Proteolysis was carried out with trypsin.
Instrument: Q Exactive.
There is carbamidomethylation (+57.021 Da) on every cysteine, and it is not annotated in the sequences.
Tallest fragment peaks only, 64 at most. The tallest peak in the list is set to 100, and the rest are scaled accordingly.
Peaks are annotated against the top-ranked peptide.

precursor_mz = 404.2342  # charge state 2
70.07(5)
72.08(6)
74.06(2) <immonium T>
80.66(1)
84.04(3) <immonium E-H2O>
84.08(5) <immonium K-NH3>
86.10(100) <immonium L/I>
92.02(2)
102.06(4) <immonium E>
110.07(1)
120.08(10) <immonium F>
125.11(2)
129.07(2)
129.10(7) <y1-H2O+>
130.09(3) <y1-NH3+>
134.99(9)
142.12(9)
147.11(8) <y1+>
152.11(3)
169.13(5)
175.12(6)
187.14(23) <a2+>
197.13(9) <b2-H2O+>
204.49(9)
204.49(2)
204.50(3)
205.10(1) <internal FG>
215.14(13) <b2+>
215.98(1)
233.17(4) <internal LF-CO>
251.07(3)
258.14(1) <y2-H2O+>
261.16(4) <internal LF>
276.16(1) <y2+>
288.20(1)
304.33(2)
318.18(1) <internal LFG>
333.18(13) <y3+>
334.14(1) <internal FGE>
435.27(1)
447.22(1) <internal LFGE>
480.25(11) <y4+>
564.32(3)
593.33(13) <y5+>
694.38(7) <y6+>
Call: LTLFGEK (0.99)
Modified residues: none | Precursor error: +0.1 ppm | Measured neutral mass: 806.454 Da